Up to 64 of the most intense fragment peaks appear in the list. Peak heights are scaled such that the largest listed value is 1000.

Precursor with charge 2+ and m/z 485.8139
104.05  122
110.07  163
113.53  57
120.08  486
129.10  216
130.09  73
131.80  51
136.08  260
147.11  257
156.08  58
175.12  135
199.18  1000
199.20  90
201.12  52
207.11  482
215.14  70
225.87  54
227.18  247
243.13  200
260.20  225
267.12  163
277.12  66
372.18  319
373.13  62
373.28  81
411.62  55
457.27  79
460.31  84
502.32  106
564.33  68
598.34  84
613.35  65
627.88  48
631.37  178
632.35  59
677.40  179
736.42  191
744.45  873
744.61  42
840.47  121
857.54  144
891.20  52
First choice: LIIEEIIK [65%] or ILIEEIIK [15%] or IIIEELLK [15%]
The I/L forms fit the peaks equally well.
Precursor neutral mass: 969.613 Da
Fragment annotation (best match): 199.18 (a2), 744.45 (y6), 372.18 (int. IEE), 147.11 (y1), 227.18 (b2), 260.20 (y2), 129.10 (y1-18), 243.13 (int. IE), 631.37 (y5), 857.54 (y7), 502.32 (y4), 598.34 (b5), 373.28 (y3), 130.09 (y1-17), 215.14 (int. IE-28), 613.35 (y5-18)

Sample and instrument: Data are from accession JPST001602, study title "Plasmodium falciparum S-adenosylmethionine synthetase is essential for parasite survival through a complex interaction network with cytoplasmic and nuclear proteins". Recorded for this sample: organism: Plasmodium falciparum; strain: NF54; extract: streptavidin pull-down of biotinylated proteins; method: nanoLC-MS/MS Orbitrap Exploris 480 DDA positive mode. For digestion, trypsin was used. The experiment used HCD for fragmentation.